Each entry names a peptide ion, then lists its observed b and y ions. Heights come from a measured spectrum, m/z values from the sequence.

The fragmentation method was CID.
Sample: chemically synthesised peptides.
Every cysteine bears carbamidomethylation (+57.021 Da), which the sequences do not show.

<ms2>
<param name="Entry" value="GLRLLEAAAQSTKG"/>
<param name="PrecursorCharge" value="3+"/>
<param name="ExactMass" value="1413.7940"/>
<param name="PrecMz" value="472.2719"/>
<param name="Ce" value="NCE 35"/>
<mz_values>171.11 204.13 260.64 277.19 296.16 305.18 327.21 331.68 341.72 367.20 377.23 392.21 412.75 431.72 440.30 448.27 512.30 520.27 544.80 553.38 555.82 591.31 606.34 622.85 662.35 670.39 682.42 733.38 753.46 824.50 895.54</mz_values>
<intensity_values>2.44 9.76 9.76 4.88 9.76 12.19 2.44 9.76 12.19 14.64 39.04 34.16 100.00 7.32 14.64 100.00 39.04 36.60 2.44 7.32 29.27 39.04 31.72 14.64 14.64 53.66 14.64 4.88 12.19 9.76 4.88</intensity_values>
<annotation>"b2" "y2" "y5 2+" "b5 2+" "y6 2+" "y3" "b3" "y7 2+" "b6 2+" "y8 2+" "b7 2+" "y4" "b8 2+" "y9 2+" "b4" "b9 2+" "b10 2+" "y5" "y11 2+" "b5" "b11 2+" "y6" "b12 2+" "y12 2+" "y7" "b13 2+" "b6" "y8" "b7" "b8" "b9"</annotation>
</ms2>

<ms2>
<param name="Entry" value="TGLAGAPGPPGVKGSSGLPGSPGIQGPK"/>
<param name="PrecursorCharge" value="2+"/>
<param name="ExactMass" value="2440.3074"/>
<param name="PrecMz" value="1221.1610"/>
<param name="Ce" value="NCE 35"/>
<mz_values>429.25 599.35 696.40 783.44 840.46 909.00 921.99 937.51 975.53 986.04 1021.56 1050.07 1050.59 1085.58 1103.62 1107.62 1142.13 1160.64 1170.64 1194.65 1247.67 1281.68 1334.71 1338.70 1466.80 1504.81 1565.86 1622.89 1719.94 1745.92 1816.99 1874.01 1971.07</mz_values>
<intensity_values>2.00 1.00 22.00 3.00 2.00 24.00 3.00 49.00 5.00 100.00 7.00 5.00 10.00 9.00 3.00 5.00 3.00 2.00 1.00 5.00 2.00 3.00 2.00 14.00 9.00 16.00 1.00 1.00 3.00 8.00 6.00 2.00 9.00</intensity_values>
<annotation>"y4" "y6" "y7" "y8" "y9" "y20 2+" "b22 2+" "y10" "b12" "y22 2+" "y23 2+" "y24 2+" "y11" "y25 2+" "b13" "y12" "y26 2+" "b14" "y27 2+" "y13" "b15" "y14" "b16" "y15" "y16" "b18" "y17" "y18" "y19" "b21" "y20" "y21" "y22"</annotation>
</ms2>

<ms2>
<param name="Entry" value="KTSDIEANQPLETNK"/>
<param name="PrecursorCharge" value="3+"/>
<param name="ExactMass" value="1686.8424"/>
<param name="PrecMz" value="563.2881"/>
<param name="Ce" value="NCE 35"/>
<mz_values>261.16 337.67 351.20 362.20 373.19 415.22 430.21 432.21 472.25 491.25 494.24 507.76 542.77 545.29 572.29 599.31 604.33 663.83 674.34 701.38 714.35 745.37 771.38 829.44 859.42 943.48 987.47</mz_values>
<intensity_values>2.00 2.00 34.01 9.00 5.00 5.00 12.00 3.00 11.00 10.00 93.02 8.00 6.00 25.00 2.00 4.00 6.00 9.00 14.00 100.00 4.00 12.00 5.00 5.00 8.00 2.00 12.00</intensity_values>
<annotation>"y2" "b6 2+" "y6 2+" "y3" "b7 2+" "y7 2+" "b8 2+" "b4" "y8 2+" "y4" "b9 2+" "y9 2+" "b10 2+" "b5" "y10 2+" "b11 2+" "y5" "b12 2+" "b6" "y6" "b13 2+" "b7" "b14 2+" "y7" "b8" "y8" "b9"</annotation>
</ms2>

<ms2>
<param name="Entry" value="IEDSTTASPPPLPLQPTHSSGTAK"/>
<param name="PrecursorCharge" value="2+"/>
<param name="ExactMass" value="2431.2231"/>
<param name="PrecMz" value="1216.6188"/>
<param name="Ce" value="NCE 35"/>
<mz_values>550.28 647.29 668.86 717.39 718.33 765.92 805.36 814.44 857.96 885.44 902.41 994.53 1013.50 1029.01 1038.04 1095.56 1126.59 1160.08 1223.64 1336.72 1419.74 1433.77 1530.83 1547.80 1627.88 1714.91 1785.95 1882.95</mz_values>
<intensity_values>2.00 2.00 1.00 2.00 1.00 3.00 4.00 25.00 4.00 18.01 2.00 2.00 1.00 2.00 10.00 6.00 2.00 2.00 11.00 2.00 1.00 7.00 16.00 2.00 100.00 15.00 4.00 2.00</intensity_values>
<annotation>"y6" "b6" "y13 2+" "y14 2+" "b7" "y15 2+" "b8" "y16 2+" "y17 2+" "y9" "b9" "y20 2+" "y10" "b20 2+" "y21 2+" "y22 2+" "y11" "y23 2+" "y12" "y13" "b14" "y14" "y15" "b15" "y16" "y17" "y18" "b18"</annotation>
</ms2>

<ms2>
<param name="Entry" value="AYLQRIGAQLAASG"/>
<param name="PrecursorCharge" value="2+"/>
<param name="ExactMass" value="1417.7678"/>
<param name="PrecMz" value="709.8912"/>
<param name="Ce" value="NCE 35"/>
<mz_values>234.11 305.15 348.19 418.23 476.25 501.28 536.30 546.29 557.82 592.84 593.34 617.33 628.86 632.35 672.38 674.35 745.44 787.43 802.46 873.49 943.53 1001.55 1071.59 1114.64 1185.67 1256.71</mz_values>
<intensity_values>2.00 2.00 1.00 5.00 1.00 3.00 11.00 5.00 23.00 4.00 74.02 7.00 100.00 9.00 46.00 9.00 18.01 6.00 8.00 10.00 4.00 13.00 3.00 17.00 11.00 2.00</intensity_values>
<annotation>"y3" "y4" "b3" "y5" "b4" "b9 2+" "y11 2+" "y6" "b10 2+" "y12 2+" "b11 2+" "y7" "b12 2+" "b5" "b13 2+" "y8" "b6" "y9" "b7" "b8" "y10" "b9" "y11" "b10" "b11" "b12"</annotation>
</ms2>

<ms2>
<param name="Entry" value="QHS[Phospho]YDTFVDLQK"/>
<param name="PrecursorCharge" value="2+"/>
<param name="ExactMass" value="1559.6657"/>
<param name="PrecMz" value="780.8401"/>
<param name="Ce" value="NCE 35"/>
<mz_values>275.17 388.26 433.12 480.17 503.28 587.22 596.19 602.35 707.79 711.21 716.81 749.42 850.47 965.49 1058.40 1128.56 1173.42 1295.56</mz_values>
<intensity_values>10.00 46.00 1.00 11.00 100.00 1.00 4.00 39.99 3.00 1.00 6.00 45.00 52.98 37.01 6.00 17.00 1.00 20.00</intensity_values>
<annotation>"y2" "y3" "b3" "b7 2+" "y4" "b9 2+" "b4" "y5" "b11 2+" "b5" "y11 2+" "y6" "y7" "y8" "b8" "y9" "b9" "y10"</annotation>
</ms2>

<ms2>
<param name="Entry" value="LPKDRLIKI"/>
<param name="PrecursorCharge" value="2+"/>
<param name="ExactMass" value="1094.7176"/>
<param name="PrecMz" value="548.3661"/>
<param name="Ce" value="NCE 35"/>
<mz_values>211.14 227.64 243.69 260.20 339.24 362.23 373.28 379.25 418.77 443.30 454.27 482.82 486.36 491.82 642.47 723.45 757.49 836.54 885.59 964.63 982.64</mz_values>
<intensity_values>2.00 2.00 1.00 7.00 3.00 3.00 3.00 2.00 7.00 21.00 12.00 54.98 4.00 100.00 6.00 4.00 5.00 17.00 7.00 2.00 2.00</intensity_values>
<annotation>"b2" "b4 2+" "y4 2+" "y2" "b3" "b6 2+" "y3" "y6 2+" "b7 2+" "y7 2+" "b4" "b8 2+" "y4" "y8 2+" "y5" "b6" "y6" "b7" "y7" "b8" "y8"</annotation>
</ms2>